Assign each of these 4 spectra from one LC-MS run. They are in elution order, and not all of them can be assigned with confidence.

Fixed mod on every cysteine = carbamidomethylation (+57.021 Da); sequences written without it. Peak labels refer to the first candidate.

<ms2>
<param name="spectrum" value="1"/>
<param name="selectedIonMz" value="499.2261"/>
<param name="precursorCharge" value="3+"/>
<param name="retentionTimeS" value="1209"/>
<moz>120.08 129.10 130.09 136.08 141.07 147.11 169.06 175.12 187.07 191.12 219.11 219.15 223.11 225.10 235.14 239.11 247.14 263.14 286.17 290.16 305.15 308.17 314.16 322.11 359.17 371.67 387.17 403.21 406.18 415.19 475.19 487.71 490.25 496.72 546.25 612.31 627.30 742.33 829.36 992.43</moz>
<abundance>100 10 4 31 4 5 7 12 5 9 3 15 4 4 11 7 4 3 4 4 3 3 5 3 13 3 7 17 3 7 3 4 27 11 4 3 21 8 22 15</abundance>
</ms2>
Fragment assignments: 120.08 = F immonium, 136.08 = Y immonium, 169.06 = b2-H2O+, 175.12 = y1+, 187.07 = b2+, 191.12 = internal AF-CO, 219.11 = internal AF, 219.15 = internal FV-CO, 225.10 = internal HS, 235.14 = internal VY-CO, 247.14 = internal FV, 263.14 = internal VY, 305.15 = y5-H2O++, 314.16 = y5++, 371.67 = y6++, 387.17 = b4-H2O+, 403.21 = y3+, 406.18 = y7-H2O++, 415.19 = y7++, 487.71 = y8-H2O++, 490.25 = y4+, 496.72 = y8++, 546.25 = y9++, 627.30 = y5+, 742.33 = y6+, 829.36 = y7+, 992.43 = y8+
Proposed sequence: EGAFVYSDHSPMR
Probability: 99%
Other candidates: none

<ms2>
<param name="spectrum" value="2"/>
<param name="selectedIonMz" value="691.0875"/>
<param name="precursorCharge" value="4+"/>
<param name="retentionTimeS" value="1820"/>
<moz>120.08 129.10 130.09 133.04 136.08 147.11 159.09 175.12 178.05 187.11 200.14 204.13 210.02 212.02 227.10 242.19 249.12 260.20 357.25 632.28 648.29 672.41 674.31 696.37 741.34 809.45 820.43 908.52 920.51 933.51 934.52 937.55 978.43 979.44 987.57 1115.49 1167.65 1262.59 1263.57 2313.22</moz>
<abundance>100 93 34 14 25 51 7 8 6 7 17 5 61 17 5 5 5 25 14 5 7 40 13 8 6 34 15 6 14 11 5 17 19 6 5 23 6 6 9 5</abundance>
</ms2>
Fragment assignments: none made
Proposed sequence: not identified

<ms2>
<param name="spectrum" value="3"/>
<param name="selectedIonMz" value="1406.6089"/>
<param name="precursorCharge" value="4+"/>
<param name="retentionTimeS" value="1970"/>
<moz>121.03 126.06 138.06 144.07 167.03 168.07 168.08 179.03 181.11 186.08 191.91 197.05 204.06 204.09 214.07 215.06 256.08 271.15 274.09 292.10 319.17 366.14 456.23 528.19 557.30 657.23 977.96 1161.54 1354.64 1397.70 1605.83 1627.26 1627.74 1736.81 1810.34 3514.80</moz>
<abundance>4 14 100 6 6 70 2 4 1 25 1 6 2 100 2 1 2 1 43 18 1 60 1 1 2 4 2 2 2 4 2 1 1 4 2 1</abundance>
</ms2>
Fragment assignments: none made
Proposed sequence: not identified

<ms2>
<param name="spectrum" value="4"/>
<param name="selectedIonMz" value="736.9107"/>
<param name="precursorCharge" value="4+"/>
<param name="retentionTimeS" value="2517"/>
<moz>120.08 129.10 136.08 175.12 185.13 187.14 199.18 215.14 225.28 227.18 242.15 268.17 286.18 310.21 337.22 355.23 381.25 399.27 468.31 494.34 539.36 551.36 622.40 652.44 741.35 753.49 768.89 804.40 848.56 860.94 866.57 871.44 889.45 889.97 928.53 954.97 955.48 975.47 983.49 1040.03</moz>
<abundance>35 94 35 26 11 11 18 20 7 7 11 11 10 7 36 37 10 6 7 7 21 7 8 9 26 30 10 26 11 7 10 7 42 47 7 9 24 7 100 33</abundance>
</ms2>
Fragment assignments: 120.08 = F immonium, 136.08 = Y immonium, 175.12 = y1+, 185.13 = internal IA, 187.14 = internal LT-CO, 199.18 = internal LI-CO, 215.14 = internal LT, 227.18 = internal LI, 242.15 = b2+, 268.17 = internal ALT-H2O, 286.18 = internal ALT, 337.22 = b3-H2O+, 355.23 = b3+, 468.31 = b4+, 539.36 = b5+, 652.44 = b6+, 741.35 = y6+, 753.49 = b7+, 768.89 = y12++, 804.40 = y13++, 848.56 = b8-H2O+, 860.94 = y14++, 866.57 = b8+, 889.45 = y15++, 954.97 = y16++, 983.49 = y17++, 1040.03 = y18++
Proposed sequence: [+42.0106]-AKLIALTLLGMGLALFRNHQSSYQTR
Probability: 98%
Other candidates: none

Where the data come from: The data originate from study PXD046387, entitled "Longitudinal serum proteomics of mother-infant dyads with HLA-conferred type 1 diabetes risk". Derived from Homo sapiens. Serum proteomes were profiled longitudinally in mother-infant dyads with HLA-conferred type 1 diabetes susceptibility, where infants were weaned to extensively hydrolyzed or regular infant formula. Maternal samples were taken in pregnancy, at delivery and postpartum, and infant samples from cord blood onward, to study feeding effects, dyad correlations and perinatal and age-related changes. Recorded for this sample: material: serum; clinical group: HLA-conferred type 1 diabetes risk. Digested with trypsin. MS/MS on Q Exactive HF, fragmentation by HCD.